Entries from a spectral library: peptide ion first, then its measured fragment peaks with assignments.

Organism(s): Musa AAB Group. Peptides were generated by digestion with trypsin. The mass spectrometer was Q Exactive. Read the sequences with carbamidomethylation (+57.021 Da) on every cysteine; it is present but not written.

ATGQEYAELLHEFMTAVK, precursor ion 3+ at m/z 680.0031
143.117|845
145.096|9999 = a2
147.112|4751 = y1
155.080|2922 = b2-18
159.076|930 = int(TG)
169.060|2464
173.092|9023 = b2
186.087|5659 = int(GQ)
201.086|2024 = int(AE)
212.100|3803 = b3-18
246.181|2790 = y2
247.132|2512
258.107|728 = int(QE)
265.118|874 = int(EY-28)
267.108|658 = int(HE)
279.108|793
287.134|1817 = int(TGQ)
293.112|853 = int(EY)
298.103|2085
314.170|1896 = int(AEL)
315.129|2766 = int(GQE)
317.218|1990 = y3
358.172|765 = b4
364.149|2822 = int(EYA)
404.147|734
409.143|670
416.179|674 = int(TGQE)
418.266|1759 = y4
451.195|660
475.184|862
481.739|804 = y8^2
482.243|2062
538.288|738 = y9^2
549.308|915 = y5
594.830|903 = y10^2
595.825|948
597.634|819
650.852|774
659.346|2173 = y11^2
694.861|3418 = y12^2
695.368|5419 = y12^2 isotope
717.300|823
776.401|3894 = y13^2
776.897|7421
816.375|751
825.419|5312 = y7
831.912|912 = y14-18^2
840.919|5385 = y14^2
841.415|6332 = y14^2 isotope
896.945|971
924.951|976 = y16-17^2
925.452|2025 = y16-17^2 isotope
933.457|3667 = y16^2
933.963|5468 = y16^2 isotope
962.473|8642 = y8
1075.547|3767 = y9
1188.654|2030 = y10
1189.642|2844
1317.654|2090
1318.674|1954
1319.698|949
1388.711|1817 = y12
1403.823|713
1551.812|785 = y13
How sure: confident, 99%

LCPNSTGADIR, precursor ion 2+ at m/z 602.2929
84.064|259
86.097|2502 = immonium L/I
101.071|196
102.055|101
110.071|138
112.087|104 = immonium R-17
116.071|103
120.081|149
129.097|508
130.084|122
131.115|1133
136.075|268
147.112|155
157.123|294
158.092|189 = y1-17
175.119|1274 = y1
185.157|380
199.173|260
210.086|109
212.102|216
216.106|117
226.105|188
227.174|126
228.113|315
244.107|139
246.133|421
257.096|399
271.169|318
274.120|830 = b2
283.145|104
288.202|957 = y2
299.135|291 = int(PNS)
421.761|143
422.266|157
442.738|283
465.735|423 = y9^2
500.353|115
531.286|152 = y5
545.750|105 = y10^2
591.342|139
591.843|176
599.848|3518
600.349|9999
632.334|122 = y6
643.268|101
645.351|114
686.417|184
699.340|140
719.367|214 = y7
773.403|212
798.411|134
833.411|131 = y8
884.475|254
911.498|200
912.496|224
930.462|1494 = y9
976.436|104
993.458|245
997.591|109
1024.579|125
1025.577|233
How sure: confident, 99%

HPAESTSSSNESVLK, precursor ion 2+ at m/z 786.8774
110.071|3139 = immonium H
129.102|854 = y1-18
130.085|404 = y1-17
138.787|343
147.112|1141 = y1
156.438|314
158.766|306
169.096|566 = int(PA)
184.443|349
209.874|437
235.119|9999 = b2
260.196|2656 = y2
276.152|432
288.145|2412 = b3-18
298.140|557 = int(PAE)
446.300|616 = y4
502.254|923
520.989|715
522.220|608
718.350|2293 = y14^2
725.331|577
770.342|870
777.867|8656 = parent-18^2
784.469|811
1043.415|3503
1138.570|1771 = y11
1267.609|1831 = y12
1338.635|3742 = y13
1416.569|676
1435.710|904 = y14
1436.703|1931
How sure: confident, 99%